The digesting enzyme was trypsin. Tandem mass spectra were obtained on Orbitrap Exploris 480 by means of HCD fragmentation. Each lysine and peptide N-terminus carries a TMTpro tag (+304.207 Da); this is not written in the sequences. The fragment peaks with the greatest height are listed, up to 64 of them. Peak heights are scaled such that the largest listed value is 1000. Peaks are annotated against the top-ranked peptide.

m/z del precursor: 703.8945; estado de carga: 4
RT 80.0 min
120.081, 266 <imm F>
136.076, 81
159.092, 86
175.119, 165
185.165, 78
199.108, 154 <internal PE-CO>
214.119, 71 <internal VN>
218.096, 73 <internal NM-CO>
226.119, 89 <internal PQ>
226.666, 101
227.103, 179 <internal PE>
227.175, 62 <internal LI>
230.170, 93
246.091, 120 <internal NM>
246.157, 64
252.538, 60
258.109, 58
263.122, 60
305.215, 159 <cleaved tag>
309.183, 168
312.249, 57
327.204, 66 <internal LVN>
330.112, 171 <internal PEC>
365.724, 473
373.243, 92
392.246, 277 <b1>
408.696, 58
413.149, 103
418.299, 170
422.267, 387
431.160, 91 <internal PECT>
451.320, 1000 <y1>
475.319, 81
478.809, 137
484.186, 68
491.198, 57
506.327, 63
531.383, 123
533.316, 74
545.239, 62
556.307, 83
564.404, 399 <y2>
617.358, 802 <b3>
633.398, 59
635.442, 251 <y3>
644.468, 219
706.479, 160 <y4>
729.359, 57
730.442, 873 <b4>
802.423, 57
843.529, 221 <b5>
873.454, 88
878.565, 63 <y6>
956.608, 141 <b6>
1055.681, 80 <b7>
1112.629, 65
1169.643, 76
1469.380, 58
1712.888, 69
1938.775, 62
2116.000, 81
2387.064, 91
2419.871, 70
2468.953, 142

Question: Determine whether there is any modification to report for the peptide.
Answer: The answer is no.

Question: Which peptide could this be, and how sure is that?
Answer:
  SPQLILVNMASFPECTAAAIK | 0.99

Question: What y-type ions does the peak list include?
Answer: y1, y2, y3, y4 and y6.